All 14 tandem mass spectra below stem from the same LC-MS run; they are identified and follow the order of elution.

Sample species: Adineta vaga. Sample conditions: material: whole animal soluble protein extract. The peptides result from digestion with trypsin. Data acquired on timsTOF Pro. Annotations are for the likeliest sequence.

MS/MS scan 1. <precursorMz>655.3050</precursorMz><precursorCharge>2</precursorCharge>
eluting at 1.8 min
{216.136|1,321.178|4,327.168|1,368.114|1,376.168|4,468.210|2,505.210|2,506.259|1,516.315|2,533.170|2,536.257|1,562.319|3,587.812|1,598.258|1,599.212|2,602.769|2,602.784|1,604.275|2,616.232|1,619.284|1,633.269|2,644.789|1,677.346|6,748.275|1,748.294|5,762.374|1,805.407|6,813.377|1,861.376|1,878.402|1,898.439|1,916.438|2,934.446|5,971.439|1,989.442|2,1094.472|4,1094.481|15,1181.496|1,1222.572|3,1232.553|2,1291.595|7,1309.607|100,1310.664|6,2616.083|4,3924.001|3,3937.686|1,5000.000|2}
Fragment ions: 321.178 -> y3 +SSK, 562.319 -> y5 +LQ, 677.346 -> y6 +D, 805.407 -> y7 +Q, 934.446 -> y8 +E, 1094.481 -> y9 +C[Carbamidomethyl], 1222.572 -> y10 +K, 216.136 -> b2 +SK, 376.168 -> b3 +C[Carbamidomethyl], 505.210 -> b4 +E, 633.269 -> b5 +Q, 748.294 -> b6 +D, 861.376 -> b7 +L, 989.442 -> b8 +Q, 916.438 -> y8-H2O, 602.784 -> y10-H2O 2+, 616.232 -> b5-NH3, 971.439 -> b8-H2O, 1309.607 -> precursor, 533.170 -> internal C[Carbamidomethyl]EQD
Interpretation: SKC[Carbamidomethyl]EQDLQSSK 0.99
Calculated mass: 1308.5980 Da
Backbone bonds with an ion: 8 of 10
From protein: BZIP domain-containing protein (EDS130_LOCUS12522, A0A813Y9G2)
Protein positions: 757-767

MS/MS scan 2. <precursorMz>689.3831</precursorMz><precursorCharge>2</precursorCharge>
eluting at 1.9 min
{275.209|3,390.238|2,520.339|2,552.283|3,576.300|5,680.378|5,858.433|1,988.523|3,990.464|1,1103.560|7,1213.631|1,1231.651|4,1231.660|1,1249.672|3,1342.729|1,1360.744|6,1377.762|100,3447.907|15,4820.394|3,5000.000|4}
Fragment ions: 275.209 -> y2 +KK, 390.238 -> y3 +D, 576.300 -> y5 +AD, 858.433 -> y8 +PAN, 520.339 -> b4, 988.523 -> b9, 1103.560 -> b10 +D, 552.283 -> b10 2+, 1231.651 -> b11 +K, 1213.631 -> b11-H2O, 680.378 -> precursor-H2O 2+, 1377.762 -> precursor
Interpretation: IIHRPANADDKK 0.90
Calculated mass: 1376.7524 Da
Backbone bonds with an ion: 5 of 11

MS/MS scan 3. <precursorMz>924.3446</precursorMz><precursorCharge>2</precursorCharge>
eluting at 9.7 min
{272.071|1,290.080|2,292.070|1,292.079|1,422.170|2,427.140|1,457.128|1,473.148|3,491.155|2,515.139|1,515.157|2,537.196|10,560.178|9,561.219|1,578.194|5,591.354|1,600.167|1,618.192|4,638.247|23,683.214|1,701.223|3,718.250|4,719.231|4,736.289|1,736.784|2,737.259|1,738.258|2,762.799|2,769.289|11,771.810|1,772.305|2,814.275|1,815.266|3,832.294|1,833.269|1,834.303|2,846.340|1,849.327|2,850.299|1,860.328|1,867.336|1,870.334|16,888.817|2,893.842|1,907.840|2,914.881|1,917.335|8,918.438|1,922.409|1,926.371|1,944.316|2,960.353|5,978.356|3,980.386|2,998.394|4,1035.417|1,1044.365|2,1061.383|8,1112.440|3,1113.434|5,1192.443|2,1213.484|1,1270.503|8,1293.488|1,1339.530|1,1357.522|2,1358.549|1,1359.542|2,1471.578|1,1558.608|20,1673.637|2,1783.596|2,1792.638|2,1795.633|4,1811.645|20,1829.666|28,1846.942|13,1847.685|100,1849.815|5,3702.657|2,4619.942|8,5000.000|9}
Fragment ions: 422.170 -> y3 +C[Carbamidomethyl]DK, 537.196 -> y4 +D, 638.247 -> y5 +T, 769.289 -> y6 +M, 870.334 -> y7 +T, 998.394 -> y8 +Q, 1112.440 -> y9 +N, 1213.484 -> y10 +T, 1270.503 -> y11 +G, 1357.522 -> y12 +S, 1471.578 -> y13 +N, 736.289 -> y13 2+, 1558.608 -> y14 +S, 290.080 -> b2 +EC[Carbamidomethyl], 491.155 -> b4 +SN, 578.194 -> b5 +S, 850.299 -> b8 +GTN, 978.356 -> b9 +Q, 980.386 -> y8-H2O, 1339.530 -> y12-H2O, 272.071 -> b2-H2O, 473.148 -> b4-H2O, 560.178 -> b5-H2O, 718.250 -> b7-H2O, 719.231 -> b7-NH3, 832.294 -> b8-H2O, 833.269 -> b8-NH3, 960.353 -> b9-H2O, 1061.383 -> b10-H2O, 1192.443 -> b11-H2O, 1293.488 -> b12-H2O, 1847.685 -> precursor, 736.784 -> y13 2+ M+1
Interpretation: EC[Carbamidomethyl]SNSGTNQTMTDC[Carbamidomethyl]DK 0.99
Calculated mass: 1846.6768 Da
Backbone bonds with an ion: 12 of 15

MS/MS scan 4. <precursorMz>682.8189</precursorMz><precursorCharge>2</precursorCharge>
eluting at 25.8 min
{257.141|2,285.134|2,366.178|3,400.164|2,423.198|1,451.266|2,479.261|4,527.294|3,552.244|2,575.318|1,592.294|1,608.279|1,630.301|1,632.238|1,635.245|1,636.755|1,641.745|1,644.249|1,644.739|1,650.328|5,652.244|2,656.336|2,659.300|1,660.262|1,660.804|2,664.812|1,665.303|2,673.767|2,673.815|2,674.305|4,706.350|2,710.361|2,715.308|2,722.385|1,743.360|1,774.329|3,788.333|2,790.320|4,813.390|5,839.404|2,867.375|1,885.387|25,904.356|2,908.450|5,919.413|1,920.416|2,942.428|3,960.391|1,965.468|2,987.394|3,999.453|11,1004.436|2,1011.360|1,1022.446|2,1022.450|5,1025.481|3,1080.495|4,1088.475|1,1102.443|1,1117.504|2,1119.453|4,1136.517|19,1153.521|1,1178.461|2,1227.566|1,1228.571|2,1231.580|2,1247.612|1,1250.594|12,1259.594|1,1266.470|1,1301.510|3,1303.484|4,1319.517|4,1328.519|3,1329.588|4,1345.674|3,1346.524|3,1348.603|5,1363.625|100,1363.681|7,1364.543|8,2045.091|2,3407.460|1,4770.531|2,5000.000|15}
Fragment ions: 575.318 -> y5, 722.385 -> y6 +F, 965.468 -> y8 +NE, 1080.495 -> y9 +D, 1227.566 -> y10 +F, 285.134 -> b2 +HF, 400.164 -> b3 +D, 790.320 -> b6 +NEF, 904.356 -> b7 +N, 1119.453 -> b9 +TN, 987.394 -> b8-H2O, 257.141 -> a2, 673.815 -> precursor-H2O 2+, 674.305 -> precursor-NH3 2+, 1228.571 -> y10 M+1
Interpretation: HFDNEFNTNVK 0.90
Calculated mass: 1363.6157 Da
Backbone bonds with an ion: 7 of 10

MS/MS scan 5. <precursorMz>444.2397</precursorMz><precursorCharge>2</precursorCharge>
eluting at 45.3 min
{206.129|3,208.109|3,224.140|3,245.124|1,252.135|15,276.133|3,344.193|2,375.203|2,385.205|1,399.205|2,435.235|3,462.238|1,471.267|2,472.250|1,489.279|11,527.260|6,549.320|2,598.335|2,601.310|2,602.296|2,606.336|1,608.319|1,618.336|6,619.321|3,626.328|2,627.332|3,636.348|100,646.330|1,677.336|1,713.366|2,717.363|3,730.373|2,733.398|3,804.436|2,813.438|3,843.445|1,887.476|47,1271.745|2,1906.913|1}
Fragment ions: 489.279 -> y4, 636.348 -> y5 +F, 733.398 -> y6 +P, 252.135 -> b3 +GPP, 399.205 -> b4 +F, 527.260 -> b5 +Q, 626.328 -> b6 +V, 713.366 -> b7 +S, 245.124 -> y2-NH3, 344.193 -> y3-NH3, 471.267 -> y4-H2O, 472.250 -> y4-NH3, 618.336 -> y5-H2O, 619.321 -> y5-NH3, 813.438 -> y7-NH3, 608.319 -> b6-H2O, 224.140 -> a3, 598.335 -> a6, 435.235 -> precursor-H2O 2+, 887.476 -> precursor, 276.133 -> internal FQ, 375.203 -> internal FQV, 462.238 -> internal FQVS
Interpretation: GPPFQVSR 0.98
Calculated mass: 886.4661 Da
Backbone bonds with an ion: 6 of 7
From protein: Uncharacterized protein (IZO911_LOCUS13976, A0A819HTB5)
Protein positions: 72-79

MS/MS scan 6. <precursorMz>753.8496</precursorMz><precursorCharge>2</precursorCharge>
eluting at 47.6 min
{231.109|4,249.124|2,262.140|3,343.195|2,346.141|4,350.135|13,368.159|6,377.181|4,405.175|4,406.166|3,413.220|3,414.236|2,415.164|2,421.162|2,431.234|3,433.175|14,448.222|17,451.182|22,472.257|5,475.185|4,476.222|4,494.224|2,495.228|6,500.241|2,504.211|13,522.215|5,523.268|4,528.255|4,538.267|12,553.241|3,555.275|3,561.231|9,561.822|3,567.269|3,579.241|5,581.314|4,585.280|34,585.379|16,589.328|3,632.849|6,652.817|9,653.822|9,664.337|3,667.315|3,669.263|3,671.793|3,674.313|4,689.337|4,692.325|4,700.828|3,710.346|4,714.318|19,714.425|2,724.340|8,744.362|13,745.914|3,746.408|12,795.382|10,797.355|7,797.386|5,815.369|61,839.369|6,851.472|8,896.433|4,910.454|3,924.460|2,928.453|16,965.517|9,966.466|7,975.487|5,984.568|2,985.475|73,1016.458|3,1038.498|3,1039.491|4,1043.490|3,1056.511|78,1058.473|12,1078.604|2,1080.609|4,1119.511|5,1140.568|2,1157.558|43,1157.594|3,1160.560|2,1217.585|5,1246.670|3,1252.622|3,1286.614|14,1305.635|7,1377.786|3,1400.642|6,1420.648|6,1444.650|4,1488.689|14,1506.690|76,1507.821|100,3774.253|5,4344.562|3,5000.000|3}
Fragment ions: 262.140 -> y2 +DK, 448.222 -> y3 +W, 585.280 -> y4 +H, 714.318 -> y5 +E, 815.369 -> y6 +T, 928.453 -> y7 +I, 985.475 -> y8 +G, 1056.511 -> y9 +A, 1157.558 -> y10 +T, 652.817 -> y11 2+ +F, 350.135 -> b3 +SDF, 451.182 -> b4 +T, 522.215 -> b5 +A, 579.241 -> b6 +G, 692.325 -> b7 +I, 567.269 -> y4-H2O, 797.355 -> y6-H2O, 1038.498 -> y9-H2O, 1039.491 -> y9-NH3, 1286.614 -> y11-H2O, 433.175 -> b4-H2O, 504.211 -> b5-H2O, 561.231 -> b6-H2O, 674.313 -> b7-H2O, 671.793 -> b12-H2O 2+, 494.224 -> a5, 1506.690 -> precursor, 249.124 -> internal FT, 343.195 -> internal TAGI, 368.159 -> internal TEH, 377.181 -> internal FTAG
Interpretation: SDFTAGITEHWDK 0.99
Calculated mass: 1505.6787 Da
Backbone bonds with an ion: 10 of 12

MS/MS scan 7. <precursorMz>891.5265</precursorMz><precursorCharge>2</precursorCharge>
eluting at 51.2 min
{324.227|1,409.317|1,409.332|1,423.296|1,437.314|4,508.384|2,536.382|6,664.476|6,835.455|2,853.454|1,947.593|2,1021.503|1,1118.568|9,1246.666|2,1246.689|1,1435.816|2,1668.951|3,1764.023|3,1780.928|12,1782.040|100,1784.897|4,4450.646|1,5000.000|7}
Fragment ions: 835.455 -> y9, 1118.568 -> y12 +PAD, 1246.666 -> y13 +K, 1668.951 -> y17, 324.227 -> b3 +LPL, 437.314 -> b4 +I, 536.382 -> b5 +V, 664.476 -> b6 +K, 947.593 -> b9 +PAD, 1435.816 -> b15, 409.317 -> a4, 508.384 -> a5, 1782.040 -> precursor, 423.296 -> internal PLIV
Interpretation: LPLIVKPADSGSSLGVTK 0.90
Calculated mass: 1781.0299 Da
Backbone bonds with an ion: 7 of 17

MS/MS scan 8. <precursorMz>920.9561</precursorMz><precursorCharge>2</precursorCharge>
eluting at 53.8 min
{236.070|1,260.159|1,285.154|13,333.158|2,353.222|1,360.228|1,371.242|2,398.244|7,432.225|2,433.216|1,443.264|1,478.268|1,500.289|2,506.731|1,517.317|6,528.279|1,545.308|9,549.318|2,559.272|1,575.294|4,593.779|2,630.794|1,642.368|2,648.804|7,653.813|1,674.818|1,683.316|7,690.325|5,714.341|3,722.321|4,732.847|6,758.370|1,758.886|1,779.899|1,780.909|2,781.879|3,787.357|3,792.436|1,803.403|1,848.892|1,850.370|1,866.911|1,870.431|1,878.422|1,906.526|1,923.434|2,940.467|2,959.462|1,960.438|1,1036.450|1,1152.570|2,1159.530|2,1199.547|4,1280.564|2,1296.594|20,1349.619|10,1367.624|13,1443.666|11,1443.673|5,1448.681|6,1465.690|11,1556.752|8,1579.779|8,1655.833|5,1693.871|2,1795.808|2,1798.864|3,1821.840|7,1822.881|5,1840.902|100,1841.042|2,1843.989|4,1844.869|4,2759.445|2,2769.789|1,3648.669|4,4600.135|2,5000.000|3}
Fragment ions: 575.294 -> y4, 690.325 -> y5 +D, 803.403 -> y6 +I, 940.467 -> y7 +H, 1199.547 -> y10 +GSD, 1296.594 -> y11 +P, 648.804 -> y11 2+, 1443.666 -> y12 +F, 1556.752 -> y13 +I, 1655.833 -> y14 +V, 285.154 -> b3 +GQV, 398.244 -> b4 +I, 545.308 -> b5 +F, 642.368 -> b6 +P, 923.434 -> y7-NH3, 528.279 -> b5-NH3, 781.879 -> b14-H2O 2+, 517.317 -> a5, 1840.902 -> precursor, 360.228 -> internal VIF
Interpretation: GQVIFPGSDHIDQWNK 0.99
Calculated mass: 1839.8904 Da
Backbone bonds with an ion: 9 of 15

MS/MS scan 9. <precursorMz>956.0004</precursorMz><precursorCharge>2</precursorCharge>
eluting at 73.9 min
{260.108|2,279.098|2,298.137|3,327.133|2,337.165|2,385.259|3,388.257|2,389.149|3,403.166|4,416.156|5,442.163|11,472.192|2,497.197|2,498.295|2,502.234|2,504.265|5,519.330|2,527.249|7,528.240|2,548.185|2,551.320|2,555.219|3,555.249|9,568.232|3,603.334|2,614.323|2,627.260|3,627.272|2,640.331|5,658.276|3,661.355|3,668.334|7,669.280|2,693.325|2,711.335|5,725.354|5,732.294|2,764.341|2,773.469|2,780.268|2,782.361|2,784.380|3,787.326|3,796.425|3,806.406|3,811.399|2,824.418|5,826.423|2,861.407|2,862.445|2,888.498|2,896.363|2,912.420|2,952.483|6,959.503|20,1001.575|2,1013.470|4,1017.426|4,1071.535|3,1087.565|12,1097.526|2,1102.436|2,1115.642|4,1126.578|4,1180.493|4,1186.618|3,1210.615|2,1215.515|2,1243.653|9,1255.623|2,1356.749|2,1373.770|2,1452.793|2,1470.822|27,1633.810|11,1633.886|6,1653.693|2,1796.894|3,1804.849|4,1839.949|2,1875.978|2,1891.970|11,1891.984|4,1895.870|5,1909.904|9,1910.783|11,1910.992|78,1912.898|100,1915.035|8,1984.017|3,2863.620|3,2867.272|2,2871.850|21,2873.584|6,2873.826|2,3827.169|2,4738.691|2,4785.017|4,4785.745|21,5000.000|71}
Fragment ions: 385.259 -> y3 +PIR, 773.469 -> y6 +FQL, 888.498 -> y7 +D, 1001.575 -> y8 +L, 1839.949 -> y15, 337.165 -> b3 +AHQ, 497.197 -> b4 +C[Carbamidomethyl], 568.232 -> b5 +A, 669.280 -> b6 +T, 782.361 -> b7 +I, 764.341 -> b7-H2O, 1910.992 -> precursor
Interpretation: AHQC[Carbamidomethyl]ATIQLDFQLPIR 0.90
Calculated mass: 1909.9833 Da
Backbone bonds with an ion: 10 of 15
Likely also present: DYHLEEGEELFYQLK (2+), giving 279.098 -> b2, 388.257 -> y3, 416.156 -> b3, 551.320 -> y4, 787.326 -> b6, 1102.436 -> b9, 1126.578 -> y9, 1215.515 -> b10, 1255.623 -> y10

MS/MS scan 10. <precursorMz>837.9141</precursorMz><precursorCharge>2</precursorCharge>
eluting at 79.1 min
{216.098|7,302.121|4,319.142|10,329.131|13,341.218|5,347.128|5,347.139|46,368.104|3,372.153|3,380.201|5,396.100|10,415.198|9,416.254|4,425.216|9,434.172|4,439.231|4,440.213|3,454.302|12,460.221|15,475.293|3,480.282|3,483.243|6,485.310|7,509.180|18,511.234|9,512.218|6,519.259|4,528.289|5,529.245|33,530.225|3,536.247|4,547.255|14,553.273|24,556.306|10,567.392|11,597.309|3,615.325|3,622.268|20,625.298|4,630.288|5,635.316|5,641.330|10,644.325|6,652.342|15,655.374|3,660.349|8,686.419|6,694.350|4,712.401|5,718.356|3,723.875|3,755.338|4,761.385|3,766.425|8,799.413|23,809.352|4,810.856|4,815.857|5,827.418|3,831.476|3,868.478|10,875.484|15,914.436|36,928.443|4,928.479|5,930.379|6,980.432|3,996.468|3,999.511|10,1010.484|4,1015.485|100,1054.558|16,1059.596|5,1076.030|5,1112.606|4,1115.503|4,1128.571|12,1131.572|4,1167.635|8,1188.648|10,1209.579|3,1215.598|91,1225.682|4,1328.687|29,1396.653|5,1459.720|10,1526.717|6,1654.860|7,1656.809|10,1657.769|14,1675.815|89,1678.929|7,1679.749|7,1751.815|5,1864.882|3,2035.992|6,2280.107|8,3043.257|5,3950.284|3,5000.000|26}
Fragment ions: 425.216 -> y3 +SYR, 553.273 -> y4 +Q, 652.342 -> y5 +V, 799.413 -> y6 +F, 914.436 -> y7 +D, 1015.485 -> y8 +T, 1128.571 -> y9 +I, 1215.598 -> y10 +S, 1328.687 -> y11 +I, 1459.720 -> y12 +M, 216.098 -> b2 +NT, 347.139 -> b3 +M, 460.221 -> b4 +I, 547.255 -> b5 +S, 761.385 -> b7 +IT, 536.247 -> y4-NH3, 635.316 -> y5-NH3, 329.131 -> b3-H2O, 529.245 -> b5-H2O, 530.225 -> b5-NH3, 319.142 -> a3, 519.259 -> a5
Interpretation: NTMISITDFVQSYR 0.99
Calculated mass: 1673.8083 Da
Backbone bonds with an ion: 10 of 13

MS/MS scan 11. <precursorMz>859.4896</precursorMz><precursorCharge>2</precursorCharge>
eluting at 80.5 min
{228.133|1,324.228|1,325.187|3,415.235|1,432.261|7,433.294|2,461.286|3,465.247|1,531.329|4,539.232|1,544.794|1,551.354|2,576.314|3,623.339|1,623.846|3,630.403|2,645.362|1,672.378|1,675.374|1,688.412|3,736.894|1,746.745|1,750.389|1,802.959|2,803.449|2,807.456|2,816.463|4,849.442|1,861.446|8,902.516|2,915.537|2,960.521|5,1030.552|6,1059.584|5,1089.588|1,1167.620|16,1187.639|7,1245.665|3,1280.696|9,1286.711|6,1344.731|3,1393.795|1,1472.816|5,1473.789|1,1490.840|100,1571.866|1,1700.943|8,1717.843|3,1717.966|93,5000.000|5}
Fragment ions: 432.261 -> y3 +WVK, 531.329 -> y4 +V, 630.403 -> y5 +V, 816.463 -> y7 +AD, 915.537 -> y8 +V, 1030.552 -> y9 +D, 1167.620 -> y10 +H, 1280.696 -> y11 +L, 1393.795 -> y12 +I, 1490.840 -> y13 +P, 228.133 -> b2 +NI, 325.187 -> b3 +P, 551.354 -> b5 +IL, 688.412 -> b6 +H, 803.449 -> b7 +D, 902.516 -> b8 +V, 544.794 -> b10 2+ +AD, 1187.639 -> b11 +V, 1286.711 -> b12 +V, 1472.816 -> b13 +W, 736.894 -> b13 2+, 1571.866 -> b14 +V, 415.235 -> y3-NH3, 1473.789 -> y13-NH3, 1717.966 -> precursor, 324.228 -> internal IPI, 461.286 -> internal PILH, 465.247 -> internal LHDV, 576.314 -> internal PILHD
Interpretation: NIPILHDVADVVWVK 0.99
Calculated mass: 1716.9563 Da
Backbone bonds with an ion: 12 of 14

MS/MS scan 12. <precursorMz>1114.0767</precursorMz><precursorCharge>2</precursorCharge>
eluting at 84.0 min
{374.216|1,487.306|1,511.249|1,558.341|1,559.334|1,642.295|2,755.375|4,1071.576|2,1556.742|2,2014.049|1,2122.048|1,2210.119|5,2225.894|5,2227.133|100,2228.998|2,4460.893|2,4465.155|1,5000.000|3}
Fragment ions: 374.216 -> y4, 487.306 -> y5 +L, 558.341 -> y6 +A, 1071.576 -> y11, 511.249 -> b5, 642.295 -> b6 +M, 755.375 -> b7 +L, 1556.742 -> b15
Interpretation: LPNADMLSSINGDEVIALGAAR 0.90
Calculated mass: 2226.1314 Da
Backbone bonds with an ion: 8 of 21

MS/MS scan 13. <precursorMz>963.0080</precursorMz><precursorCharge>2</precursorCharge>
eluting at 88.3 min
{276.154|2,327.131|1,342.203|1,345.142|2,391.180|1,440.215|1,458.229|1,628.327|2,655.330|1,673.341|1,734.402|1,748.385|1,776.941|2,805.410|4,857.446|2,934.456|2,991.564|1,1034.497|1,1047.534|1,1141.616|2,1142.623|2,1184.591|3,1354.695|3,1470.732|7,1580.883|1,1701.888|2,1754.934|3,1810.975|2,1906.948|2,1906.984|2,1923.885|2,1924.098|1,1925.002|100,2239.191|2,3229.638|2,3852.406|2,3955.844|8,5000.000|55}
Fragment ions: 276.154 -> y2 +EK, 391.180 -> y3 +D, 748.385 -> y6 +PFI, 805.410 -> y7 +G, 934.456 -> y8 +E, 1047.534 -> y9 +I, 1184.591 -> y10 +H, 1354.695 -> y12 +GI, 734.402 -> y13 2+ +L, 1580.883 -> y14 +I, 345.142 -> b4, 458.229 -> b5 +I, 628.327 -> b7 +LG, 991.564 -> b10 +IHI, 327.131 -> b4-H2O, 440.215 -> b5-H2O, 1925.002 -> precursor
Interpretation: DGATILGIHIEGPFIDEK 0.90
Calculated mass: 1923.9942 Da
Backbone bonds with an ion: 11 of 17
From protein: N-acetylglucosamine-6-phosphate deacetylase (EDS130_LOCUS27070, A0A815B9E8)
Protein positions: 125-142

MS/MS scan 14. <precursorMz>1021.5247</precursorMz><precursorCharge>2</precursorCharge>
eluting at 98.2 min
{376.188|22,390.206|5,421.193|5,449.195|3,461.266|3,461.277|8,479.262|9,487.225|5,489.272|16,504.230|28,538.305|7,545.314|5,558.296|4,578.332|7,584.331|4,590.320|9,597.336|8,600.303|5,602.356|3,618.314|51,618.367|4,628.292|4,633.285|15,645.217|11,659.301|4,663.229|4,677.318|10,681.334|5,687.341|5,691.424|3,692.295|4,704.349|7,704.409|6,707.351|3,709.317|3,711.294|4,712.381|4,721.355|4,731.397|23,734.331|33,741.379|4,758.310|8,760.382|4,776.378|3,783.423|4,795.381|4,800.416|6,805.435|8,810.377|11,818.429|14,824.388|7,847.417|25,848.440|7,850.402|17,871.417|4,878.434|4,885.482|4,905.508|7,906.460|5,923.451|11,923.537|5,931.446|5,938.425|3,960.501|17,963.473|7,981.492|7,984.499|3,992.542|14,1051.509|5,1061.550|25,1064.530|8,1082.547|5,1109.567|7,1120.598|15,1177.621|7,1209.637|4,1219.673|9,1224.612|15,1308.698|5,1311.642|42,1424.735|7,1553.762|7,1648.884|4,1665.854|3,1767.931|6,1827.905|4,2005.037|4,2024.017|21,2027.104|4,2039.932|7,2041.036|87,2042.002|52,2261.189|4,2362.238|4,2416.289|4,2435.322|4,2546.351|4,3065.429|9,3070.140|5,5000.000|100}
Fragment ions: 633.285 -> y5, 734.331 -> y6 +T, 847.417 -> y7 +I, 960.501 -> y8 +L, 1061.550 -> y9 +T, 1224.612 -> y10 +Y, 1311.642 -> y11 +S, 1424.735 -> y12 +I, 1553.762 -> y13 +E, 376.188 -> b3 +IDF, 489.272 -> b4 +I, 618.314 -> b5 +E, 731.397 -> b6 +I, 818.429 -> b7 +S, 981.492 -> b8 +Y, 1082.547 -> b9 +T, 1308.698 -> b11 +LI, 704.349 -> y12-NH3 2+, 600.303 -> b5-H2O, 800.416 -> b7-H2O, 963.473 -> b8-H2O, 1064.530 -> b9-H2O, 1177.621 -> b10-H2O, 461.277 -> a4, 590.320 -> a5
Interpretation: IDFIEISYTLITEEAER 0.99
Calculated mass: 2041.0256 Da
Backbone bonds with an ion: 10 of 16